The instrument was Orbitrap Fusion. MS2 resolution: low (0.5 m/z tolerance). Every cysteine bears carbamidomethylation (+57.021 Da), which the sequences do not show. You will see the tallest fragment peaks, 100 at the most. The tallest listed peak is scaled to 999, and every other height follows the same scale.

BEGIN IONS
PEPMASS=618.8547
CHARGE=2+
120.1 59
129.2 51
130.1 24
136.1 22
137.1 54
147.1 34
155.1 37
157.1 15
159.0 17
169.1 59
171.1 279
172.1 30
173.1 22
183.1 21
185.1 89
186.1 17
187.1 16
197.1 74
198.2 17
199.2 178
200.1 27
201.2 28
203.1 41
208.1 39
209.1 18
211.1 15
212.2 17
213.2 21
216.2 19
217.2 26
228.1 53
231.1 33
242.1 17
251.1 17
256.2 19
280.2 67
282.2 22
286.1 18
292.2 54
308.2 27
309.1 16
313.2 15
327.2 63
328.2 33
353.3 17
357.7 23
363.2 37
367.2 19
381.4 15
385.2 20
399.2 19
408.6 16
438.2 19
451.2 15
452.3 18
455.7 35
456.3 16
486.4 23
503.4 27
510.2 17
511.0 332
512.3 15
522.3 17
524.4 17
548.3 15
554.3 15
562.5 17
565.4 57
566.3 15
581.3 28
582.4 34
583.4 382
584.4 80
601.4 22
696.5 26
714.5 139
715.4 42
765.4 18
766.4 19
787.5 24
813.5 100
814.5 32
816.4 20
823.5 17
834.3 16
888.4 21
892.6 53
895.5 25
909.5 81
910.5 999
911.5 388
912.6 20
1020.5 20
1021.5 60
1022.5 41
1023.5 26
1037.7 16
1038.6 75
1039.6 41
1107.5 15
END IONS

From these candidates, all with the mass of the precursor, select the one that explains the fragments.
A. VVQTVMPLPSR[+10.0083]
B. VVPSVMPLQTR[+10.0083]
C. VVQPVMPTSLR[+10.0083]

C
Matches among the b and y ions: 6 for A, 5 for B and 13 for C.

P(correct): 99%
Assigned peaks: y8 at 910.5 | y8 13C at 911.5 | y5 at 583.4 | y9-H2O^2 at 511.0 | a2 at 171.1 | b2 at 199.2 | y6 at 714.5 | y7 at 813.5 | y1 at 185.1 | y5 13C at 584.4 | y9 at 1038.6 | y2-H2O at 280.2 | b3 at 327.2 | y9-NH3 at 1021.5 | y5-H2O at 565.4 | y5^2 at 292.2 | y8-H2O at 892.6 | y6 13C at 715.4 | y9-NH3 13C at 1022.5 | y9 13C at 1039.6 | y7 13C at 814.5 | y6-H2O at 696.5 | y4 at 486.4 | y3 at 385.2